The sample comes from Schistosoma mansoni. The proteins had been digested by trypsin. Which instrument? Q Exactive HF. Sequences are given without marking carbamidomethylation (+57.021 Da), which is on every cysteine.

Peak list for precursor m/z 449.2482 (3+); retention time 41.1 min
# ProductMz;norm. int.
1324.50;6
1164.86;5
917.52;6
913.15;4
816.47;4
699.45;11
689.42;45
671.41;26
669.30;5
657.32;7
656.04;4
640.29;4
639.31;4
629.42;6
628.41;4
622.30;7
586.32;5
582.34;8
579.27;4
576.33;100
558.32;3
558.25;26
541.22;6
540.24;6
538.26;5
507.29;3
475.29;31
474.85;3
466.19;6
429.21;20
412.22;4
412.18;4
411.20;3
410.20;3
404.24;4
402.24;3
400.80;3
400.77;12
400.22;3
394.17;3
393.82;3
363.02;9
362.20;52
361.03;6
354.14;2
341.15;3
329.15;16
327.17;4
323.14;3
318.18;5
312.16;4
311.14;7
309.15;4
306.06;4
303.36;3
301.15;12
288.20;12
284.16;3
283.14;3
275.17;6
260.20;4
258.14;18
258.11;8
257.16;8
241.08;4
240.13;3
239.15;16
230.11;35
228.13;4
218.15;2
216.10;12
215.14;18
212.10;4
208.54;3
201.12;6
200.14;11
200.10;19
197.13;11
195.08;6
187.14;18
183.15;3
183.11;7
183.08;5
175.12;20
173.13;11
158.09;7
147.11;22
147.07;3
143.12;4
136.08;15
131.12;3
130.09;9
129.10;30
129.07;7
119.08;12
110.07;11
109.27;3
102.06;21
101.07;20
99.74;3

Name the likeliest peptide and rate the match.
TQAQEVLTLSQK
Est. probability: 0.99

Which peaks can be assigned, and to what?
  576.33 y5
  362.20 y3
  689.42 y6
  230.11 b2
  475.29 y4
  129.10 y1-H2O
  558.25 b5
  671.41 y6-H2O
  147.11 y1
  102.06 imm(E)
  429.21 b4
  101.07 imm(Q)
  200.10 QA internal
  187.14 LT-CO internal
  215.14 LT internal
  258.14 y2-NH3
  329.15 AQE internal
  301.15 b3
  216.10 SQ internal
  173.13 LS-CO internal
  197.13 LT-H2O internal
  130.09 y1-NH3
  258.11 QE internal
  257.16 y2-H2O
  183.11 LS-H2O internal
  657.32 b6
  311.14 AQE-H2O internal
  917.52 y8
  275.17 y2
  541.22 b5-NH3
  540.24 b5-H2O
  201.12 LS internal
  212.10 b2-H2O
  412.18 b4-NH3
  639.31 b6-H2O
  640.29 b6-NH3
  558.32 y5-H2O
  283.14 b3-H2O
  411.20 b4-H2O